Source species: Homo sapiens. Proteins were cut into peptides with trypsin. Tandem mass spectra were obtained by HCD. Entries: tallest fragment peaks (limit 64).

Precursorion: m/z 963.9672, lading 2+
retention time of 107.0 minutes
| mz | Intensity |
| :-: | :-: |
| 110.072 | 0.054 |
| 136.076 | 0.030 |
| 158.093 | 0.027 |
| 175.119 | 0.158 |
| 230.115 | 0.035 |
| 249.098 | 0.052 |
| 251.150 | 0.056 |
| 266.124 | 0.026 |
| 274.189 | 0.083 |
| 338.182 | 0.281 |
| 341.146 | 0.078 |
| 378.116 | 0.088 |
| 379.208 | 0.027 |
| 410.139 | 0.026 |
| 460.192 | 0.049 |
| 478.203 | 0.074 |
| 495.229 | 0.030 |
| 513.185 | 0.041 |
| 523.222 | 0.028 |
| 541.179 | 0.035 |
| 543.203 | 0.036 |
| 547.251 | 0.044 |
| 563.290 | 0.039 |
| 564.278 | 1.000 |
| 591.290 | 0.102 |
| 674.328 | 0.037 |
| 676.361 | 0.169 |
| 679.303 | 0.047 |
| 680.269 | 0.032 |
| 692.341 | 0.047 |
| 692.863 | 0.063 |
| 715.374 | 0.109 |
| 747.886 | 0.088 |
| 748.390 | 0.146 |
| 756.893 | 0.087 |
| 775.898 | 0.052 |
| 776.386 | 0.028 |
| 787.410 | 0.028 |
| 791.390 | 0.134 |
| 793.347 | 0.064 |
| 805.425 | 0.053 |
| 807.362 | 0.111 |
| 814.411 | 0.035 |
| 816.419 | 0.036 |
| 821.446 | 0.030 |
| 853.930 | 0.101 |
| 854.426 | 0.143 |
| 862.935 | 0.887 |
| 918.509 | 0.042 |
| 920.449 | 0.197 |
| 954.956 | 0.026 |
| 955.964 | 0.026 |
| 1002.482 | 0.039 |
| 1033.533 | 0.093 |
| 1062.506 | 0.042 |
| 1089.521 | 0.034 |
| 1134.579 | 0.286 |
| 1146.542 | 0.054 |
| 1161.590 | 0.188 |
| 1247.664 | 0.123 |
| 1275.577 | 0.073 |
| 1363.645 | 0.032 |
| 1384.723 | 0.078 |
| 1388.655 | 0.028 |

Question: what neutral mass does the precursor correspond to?
That works out to 1925.920 Da: (m/z − 1.00728) × 2.

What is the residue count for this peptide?
Length: 16 residues.

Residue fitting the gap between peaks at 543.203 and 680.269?
The spacing of 137.066 matches histidine (H), whose residue mass is 137.059.

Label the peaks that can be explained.
imm(H) 110.072
imm(Y) 136.076
y1-NH3 158.093
y1 175.119
int HL 251.150
int QH 266.124
y2 338.182
int PN[Deamidated]Q 341.146
int QHL 379.208
int PN[Deamidated]QH 478.203
b5 543.203
y4-NH3 547.251
y4 564.278
int PN[Deamidated]QHL 591.290
y5 679.303
b6 680.269
int PN[Deamidated]QHLT 692.341
y11++ 692.863
y12-H2O++ 747.886
y12-H2O++ iso1 748.390
y12++ 756.893
b7 793.347
y6 807.362
y13++ 814.411
y14-H2O++ 853.930
y14-NH3++ 854.426
y14++ 862.935
y7 920.449
p-H2O++ 954.956
y8 1033.533
y9 1134.579
y10 1247.664
b12 1363.645
y11 1384.723

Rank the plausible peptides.
SDPN[Deamidated]QHLTIIQDPEYR
Probability: 95%

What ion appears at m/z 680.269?
The peak at m/z 680.269 belongs to b6, i.e. the first 6 residues (SDPNQH), charge 1+.

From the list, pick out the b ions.
b5, b6, b7 and b12.

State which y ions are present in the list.
y1, y2, y4, y5, y6, y7, y8, y9, y10, y11, y12, y13 and y14.